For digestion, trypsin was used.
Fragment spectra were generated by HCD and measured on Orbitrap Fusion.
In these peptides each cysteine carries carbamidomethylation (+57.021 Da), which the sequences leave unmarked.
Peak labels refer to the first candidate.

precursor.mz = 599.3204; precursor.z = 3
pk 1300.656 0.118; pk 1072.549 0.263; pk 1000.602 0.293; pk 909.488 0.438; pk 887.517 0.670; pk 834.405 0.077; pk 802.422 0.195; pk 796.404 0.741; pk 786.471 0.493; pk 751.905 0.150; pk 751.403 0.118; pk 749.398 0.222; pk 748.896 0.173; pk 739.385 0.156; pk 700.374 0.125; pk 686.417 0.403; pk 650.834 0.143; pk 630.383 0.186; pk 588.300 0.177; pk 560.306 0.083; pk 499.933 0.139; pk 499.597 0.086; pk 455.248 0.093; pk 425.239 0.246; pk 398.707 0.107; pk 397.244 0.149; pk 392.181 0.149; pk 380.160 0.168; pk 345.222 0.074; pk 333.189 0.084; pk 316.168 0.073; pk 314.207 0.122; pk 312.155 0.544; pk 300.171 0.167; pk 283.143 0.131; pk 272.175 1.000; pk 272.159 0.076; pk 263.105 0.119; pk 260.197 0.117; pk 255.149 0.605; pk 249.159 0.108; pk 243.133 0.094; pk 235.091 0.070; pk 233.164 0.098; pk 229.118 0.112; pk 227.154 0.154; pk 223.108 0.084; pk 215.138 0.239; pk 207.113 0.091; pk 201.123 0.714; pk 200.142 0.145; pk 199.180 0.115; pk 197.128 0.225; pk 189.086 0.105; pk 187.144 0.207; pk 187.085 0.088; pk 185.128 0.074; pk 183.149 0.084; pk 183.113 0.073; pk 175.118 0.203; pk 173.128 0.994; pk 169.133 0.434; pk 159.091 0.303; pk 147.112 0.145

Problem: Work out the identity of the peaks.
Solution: 175.118 y1+ +R, 345.222 y3+ +AV, 739.385 y7+, 796.404 y8+ +G, 398.707 y8++, 909.488 y9+ +I, 455.248 y9++, 1072.549 y10+ +Y, 1300.656 y12+ +DL, 650.834 y12++, 700.374 y13++ +V, 748.896 y14++ +P, 499.597 y14+++, 300.171 b2+ +WL, 802.422 b15-H2O++, 272.175 a2+, 312.155 internal-PVD, 392.181 internal-DLY, 425.239 internal-LPVD, 588.300 internal-PVDLY, 159.091 immonium W, 499.933 y14+++ 13C, 749.398 y14++ 13C

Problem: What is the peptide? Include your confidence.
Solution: WLPVDLYIGGAEHAVR (prob. 0.99)